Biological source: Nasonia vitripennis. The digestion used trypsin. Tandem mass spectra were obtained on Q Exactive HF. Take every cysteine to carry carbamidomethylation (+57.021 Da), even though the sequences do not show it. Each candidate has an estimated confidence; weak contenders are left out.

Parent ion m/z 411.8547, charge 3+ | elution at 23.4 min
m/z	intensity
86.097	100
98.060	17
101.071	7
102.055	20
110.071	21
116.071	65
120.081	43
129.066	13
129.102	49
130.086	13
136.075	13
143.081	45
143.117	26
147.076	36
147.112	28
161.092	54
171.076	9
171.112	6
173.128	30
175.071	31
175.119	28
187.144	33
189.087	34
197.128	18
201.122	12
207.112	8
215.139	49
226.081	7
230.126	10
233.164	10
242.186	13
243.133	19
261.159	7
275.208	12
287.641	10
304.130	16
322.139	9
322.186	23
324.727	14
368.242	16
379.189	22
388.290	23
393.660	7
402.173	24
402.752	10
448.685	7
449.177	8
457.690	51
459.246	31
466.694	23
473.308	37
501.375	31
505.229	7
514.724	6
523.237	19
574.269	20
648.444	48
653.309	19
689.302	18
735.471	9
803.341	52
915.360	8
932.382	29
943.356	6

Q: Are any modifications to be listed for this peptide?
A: Nope.

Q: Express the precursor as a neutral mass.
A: 1232.542 Da, i.e. (m/z − 1.00728) × 3.

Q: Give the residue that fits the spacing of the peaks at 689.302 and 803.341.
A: The spacing comes out at 114.039. That corresponds to asparagine (N), residue mass 114.043.

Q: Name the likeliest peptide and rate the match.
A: STLENDDHFR - secure, 99%

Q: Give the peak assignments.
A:
- 86.097: imm. L/I
- 161.092: a2
- 803.341: y6
- 457.690: y7-H2O^2
- 215.139: internal-TL
- 120.081: imm. F
- 189.087: b2
- 187.144: internal-TL-CO
- 459.246: y3
- 932.382: y7
- 175.119: y1
- 402.173: y6^2
- 322.186: y2
- 466.694: y7^2
- 110.071: imm. H
- 574.269: y4
- 102.055: imm. E
- 243.133: internal-LE
- 523.237: y8^2
- 689.302: y5
- 197.128: internal-TL-H2O
- 230.126: y3^2
- 287.641: y4^2
- 171.076: b2-H2O
- 915.360: y7-NH3
- 393.660: y6-NH3^2
- 514.724: y8-NH3^2
Probable co-eluting peptide: SSFILKK, charge 2, m/z 411.76; its peaks: y1 147.112, b2 175.071, y2 275.208, b3 322.139, y3 388.290, y4 501.375, y5 648.444, y6 735.471